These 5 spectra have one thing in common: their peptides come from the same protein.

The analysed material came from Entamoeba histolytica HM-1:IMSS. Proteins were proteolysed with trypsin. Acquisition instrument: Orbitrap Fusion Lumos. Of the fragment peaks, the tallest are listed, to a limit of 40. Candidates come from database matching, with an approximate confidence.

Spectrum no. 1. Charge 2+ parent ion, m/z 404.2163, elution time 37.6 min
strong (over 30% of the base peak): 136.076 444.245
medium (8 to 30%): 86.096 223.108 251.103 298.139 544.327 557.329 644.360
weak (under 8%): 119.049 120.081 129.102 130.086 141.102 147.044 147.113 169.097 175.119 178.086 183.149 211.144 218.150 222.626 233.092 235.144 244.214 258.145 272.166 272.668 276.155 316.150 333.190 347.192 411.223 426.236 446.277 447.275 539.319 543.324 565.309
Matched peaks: y1 at 147.113, y2 at 276.155, y3 at 347.192, y4 at 444.245, y4^2 at 222.626, y5 at 557.329, y6 at 644.360, b2 at 251.103, y1-18 at 129.102, y1-17 at 130.086, y2-18 at 258.145, y4-18 at 426.236, y5-18 at 539.319, b2-18 at 233.092, a2 at 223.108, PA-28 internal at 141.102, PA internal at 169.097, LP-28 internal at 183.149, LP internal at 211.144, PAE internal at 298.139, LPAE internal at 411.223, imm L/I at 86.096, imm Y at 136.076
Ranked matches:
* YSLPAEK [firm, 99%]

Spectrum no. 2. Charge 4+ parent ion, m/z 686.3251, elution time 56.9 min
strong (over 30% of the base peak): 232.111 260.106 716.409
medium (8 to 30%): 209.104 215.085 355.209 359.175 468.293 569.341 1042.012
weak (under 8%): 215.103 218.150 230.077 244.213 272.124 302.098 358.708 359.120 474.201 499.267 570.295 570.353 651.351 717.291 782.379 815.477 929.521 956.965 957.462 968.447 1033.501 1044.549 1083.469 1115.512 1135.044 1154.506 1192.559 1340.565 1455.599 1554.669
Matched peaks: y2 at 218.150, y3 at 355.209, y4 at 468.293, y5 at 569.341, y6 at 716.409, y6^2 at 358.708, y7 at 815.477, y8 at 929.521, y9 at 1044.549, y16^2 at 956.965, y18^2 at 1042.012, y20^2 at 1135.044, y21^2 at 1192.559, b2 at 260.106, b3 at 359.175, b4 at 474.201, b7 at 717.291, b10 at 1115.512, y18-17^2 at 1033.501, a2 at 232.111, HA internal at 209.104, VD internal at 215.103, ND internal at 230.077, VDG internal at 272.124, DGE internal at 302.098, EDN internal at 359.120, FTIH internal at 499.267, y16^2+i at 957.462
Ranked matches:
* C[Carbamidomethyl]VVDGEGIERPNDQEDNVFTIHAK [firm, 99%]

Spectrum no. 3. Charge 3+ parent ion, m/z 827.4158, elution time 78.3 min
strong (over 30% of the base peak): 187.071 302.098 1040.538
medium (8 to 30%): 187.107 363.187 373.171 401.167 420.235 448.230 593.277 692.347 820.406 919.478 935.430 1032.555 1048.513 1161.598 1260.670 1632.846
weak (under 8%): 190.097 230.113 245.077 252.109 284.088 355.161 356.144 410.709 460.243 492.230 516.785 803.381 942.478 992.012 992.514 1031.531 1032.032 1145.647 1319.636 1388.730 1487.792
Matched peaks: y3 at 363.187, y4 at 492.230, y5 at 593.277, y6 at 692.347, y7 at 820.406, y7^2 at 410.709, y8 at 935.430, y9 at 1048.513, y10 at 1161.598, y11 at 1260.670, y12 at 1388.730, y14 at 1632.846, y17^2 at 942.478, y18^2 at 992.012, y19^2 at 1040.538, b2 at 187.071, b3 at 302.098, b4 at 401.167, b13 at 1319.636, y7-17 at 803.381, y19-18^2 at 1031.531, y19-17^2 at 1032.032, b3-18 at 284.088, a4 at 373.171, ED internal at 245.077, GGH internal at 252.109, PVGGH internal at 448.230, y18^2+i at 992.514
Ranked matches:
* GEDVPVGGHPFQVIIDQVTESEK [firm, 99%]

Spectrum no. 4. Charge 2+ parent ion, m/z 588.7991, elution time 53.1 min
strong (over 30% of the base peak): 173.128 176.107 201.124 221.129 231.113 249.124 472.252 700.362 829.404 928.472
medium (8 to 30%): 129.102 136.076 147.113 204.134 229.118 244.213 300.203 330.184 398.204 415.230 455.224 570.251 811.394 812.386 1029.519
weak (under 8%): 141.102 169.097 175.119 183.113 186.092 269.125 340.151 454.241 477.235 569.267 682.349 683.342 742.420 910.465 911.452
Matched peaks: y1 at 147.113, y2 at 204.134, y4 at 415.230, y5 at 472.252, y7 at 700.362, y8 at 829.404, y9 at 928.472, y10 at 1029.519, b2 at 249.124, b4 at 477.235, y1-18 at 129.102, y4-17 at 398.204, y5-17 at 455.224, y6-18 at 569.267, y6-17 at 570.251, y7-18 at 682.349, y7-17 at 683.342, y8-18 at 811.394, y8-17 at 812.386, y9-18 at 910.465, y9-17 at 911.452, b2-18 at 231.113, b3-18 at 330.184, a2 at 221.129, TV-28 internal at 173.128, TV-18 internal at 183.113, TV internal at 201.124, VE internal at 229.118, GPN internal at 269.125
Ranked matches:
* FTVELDGPNGK [firm, 99%]

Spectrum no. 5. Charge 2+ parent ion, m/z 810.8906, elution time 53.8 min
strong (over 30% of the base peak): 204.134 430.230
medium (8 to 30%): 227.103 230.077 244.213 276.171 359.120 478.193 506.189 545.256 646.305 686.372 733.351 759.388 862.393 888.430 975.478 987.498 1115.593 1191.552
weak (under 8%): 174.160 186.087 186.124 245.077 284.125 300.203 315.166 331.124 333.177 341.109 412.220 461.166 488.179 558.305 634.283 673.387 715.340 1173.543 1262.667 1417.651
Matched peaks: y2 at 204.134, y3 at 333.177, y4 at 430.230, y5 at 545.256, y6 at 646.305, y7 at 759.388, y8 at 888.430, y9 at 987.498, y10 at 1115.593, y10^2 at 558.305, y11 at 1262.667, b3 at 230.077, b4 at 359.120, b5 at 506.189, b6 at 634.283, b7 at 733.351, b8 at 862.393, b9 at 975.478, b11 at 1191.552, b13 at 1417.651, y2-18 at 186.124, y3-18 at 315.166, y4-18 at 412.220, b4-18 at 341.109, b5-18 at 488.179, b7-18 at 715.340, b11-18 at 1173.543, a4 at 331.124, a5 at 478.193, PE internal at 227.103, DE internal at 245.077, FK internal at 276.171, PEG internal at 284.125
Ranked matches:
* GGDEFKVEITDPEGK [firm, 99%]

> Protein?
Filamin 2, putative (EHI_104630, C4LZ72).

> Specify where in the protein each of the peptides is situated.
GGDEFKVEITDPEGK (492-506), CVVDGEGIERPNDQEDNVFTIHAK (568-591), GEDVPVGGHPFQVIIDQVTESEK (595-617), FTVELDGPNGK (797-807), YSLPAEK (827-833).

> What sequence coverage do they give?
9% of the protein: 80 of 857 residues.